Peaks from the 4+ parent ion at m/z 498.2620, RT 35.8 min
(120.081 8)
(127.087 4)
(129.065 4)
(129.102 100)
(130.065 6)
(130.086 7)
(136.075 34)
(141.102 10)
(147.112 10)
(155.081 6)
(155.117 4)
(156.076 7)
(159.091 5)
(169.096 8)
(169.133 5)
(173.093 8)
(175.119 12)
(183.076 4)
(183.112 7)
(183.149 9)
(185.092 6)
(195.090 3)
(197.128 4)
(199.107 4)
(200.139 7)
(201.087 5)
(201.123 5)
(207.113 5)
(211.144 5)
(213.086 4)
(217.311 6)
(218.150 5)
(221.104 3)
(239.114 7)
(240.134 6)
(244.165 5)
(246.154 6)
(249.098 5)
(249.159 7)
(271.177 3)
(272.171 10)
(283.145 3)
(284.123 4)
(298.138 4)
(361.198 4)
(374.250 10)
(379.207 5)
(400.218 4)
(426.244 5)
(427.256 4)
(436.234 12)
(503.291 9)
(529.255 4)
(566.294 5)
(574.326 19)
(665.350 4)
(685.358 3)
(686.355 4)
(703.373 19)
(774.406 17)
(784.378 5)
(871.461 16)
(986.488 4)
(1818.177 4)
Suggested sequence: AKAEKEAYIDPAEAEKAR (confidence 98%)
Calculated monoisotopic mass: 1989.0167 Da
Share of listed intensity explained: 36%
Marked peaks: b3-H2O++ at 127.087 | imm Y at 136.075 | y1 at 175.119 | b2-NH3 at 183.112 | b2 at 200.139 | y2 at 246.154 | b3 at 271.177 | int. DPA at 284.123 | int. PAE at 298.138 | y3 at 374.250 | b4 at 400.218 | y8++ at 436.234 | y4 at 503.291 | y5 at 574.326 | y6-H2O at 685.358 | y6 at 703.373 | y7 at 774.406 | y8 at 871.461 | y9 at 986.488

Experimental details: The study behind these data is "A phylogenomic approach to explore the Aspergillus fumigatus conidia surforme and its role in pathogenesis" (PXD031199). Conditions of this sample: material: conidial surface peptides (trypsin shaving); medium: potato dextrose agar. The sample was digested using trypsin. The mass spectrometer was Q Exactive HF.